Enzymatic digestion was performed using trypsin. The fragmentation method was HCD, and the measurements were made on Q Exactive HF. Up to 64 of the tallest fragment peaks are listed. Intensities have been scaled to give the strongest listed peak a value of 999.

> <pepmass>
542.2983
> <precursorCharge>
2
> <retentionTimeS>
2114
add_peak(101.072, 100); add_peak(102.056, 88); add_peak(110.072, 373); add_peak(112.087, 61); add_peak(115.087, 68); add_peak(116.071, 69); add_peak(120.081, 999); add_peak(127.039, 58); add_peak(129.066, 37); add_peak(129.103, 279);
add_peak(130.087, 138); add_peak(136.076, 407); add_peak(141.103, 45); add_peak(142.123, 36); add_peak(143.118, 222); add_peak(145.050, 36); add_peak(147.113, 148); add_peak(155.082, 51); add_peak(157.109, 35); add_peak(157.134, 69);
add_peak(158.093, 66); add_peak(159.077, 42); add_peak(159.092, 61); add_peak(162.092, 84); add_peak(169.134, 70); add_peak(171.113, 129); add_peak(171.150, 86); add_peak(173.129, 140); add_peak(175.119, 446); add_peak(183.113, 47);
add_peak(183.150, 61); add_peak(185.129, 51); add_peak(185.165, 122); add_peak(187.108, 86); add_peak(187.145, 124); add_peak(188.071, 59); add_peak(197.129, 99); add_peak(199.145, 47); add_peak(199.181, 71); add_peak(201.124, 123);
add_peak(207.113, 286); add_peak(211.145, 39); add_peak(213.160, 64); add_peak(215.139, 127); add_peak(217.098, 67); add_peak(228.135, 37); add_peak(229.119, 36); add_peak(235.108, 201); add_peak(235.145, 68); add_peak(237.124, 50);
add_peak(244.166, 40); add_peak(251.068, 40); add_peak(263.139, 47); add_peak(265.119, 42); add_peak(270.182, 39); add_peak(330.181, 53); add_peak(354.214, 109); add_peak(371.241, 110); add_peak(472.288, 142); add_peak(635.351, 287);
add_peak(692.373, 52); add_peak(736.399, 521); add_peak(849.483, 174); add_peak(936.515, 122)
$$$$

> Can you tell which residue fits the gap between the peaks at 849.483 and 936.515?
The step is 87.032; serine (S) has residue mass 87.032 and matches it.

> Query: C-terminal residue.
Arginine, i.e. R.

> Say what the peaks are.
y1 +R (175.119); y3 +PV (371.241); y4 +T (472.288); y5 +Y (635.351); y6 +T (736.399); y7 +I (849.483); y8 +S (936.515); b2 +FS (235.108); y1-18 (157.109); y1-17 (158.093); y3-17 (354.214); y4-17^2+ (228.135); b2-18 (217.098); b3-18 (330.181); a2 (207.113); int PV-28 (169.134); int SI-28 (173.129); int SI-18 (183.113); int IT-28 (187.145); int PV (197.129); int SI (201.124); int IT (215.139); int TY-28 (237.124); int TY (265.119); R-17 immonium (112.087); F immonium (120.081); Y immonium (136.076)

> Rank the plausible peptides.
FSITYTPVR (very strong)

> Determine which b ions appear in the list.
b2.

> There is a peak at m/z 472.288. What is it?
The signal at m/z 472.288 is annotated y4: the last 4 residues (TPVR), charge 1+.

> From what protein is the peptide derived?
Small ribosomal subunit protein uS19 (RPS15, Q01855, Saccharomyces cerevisiae), residues 119 to 127.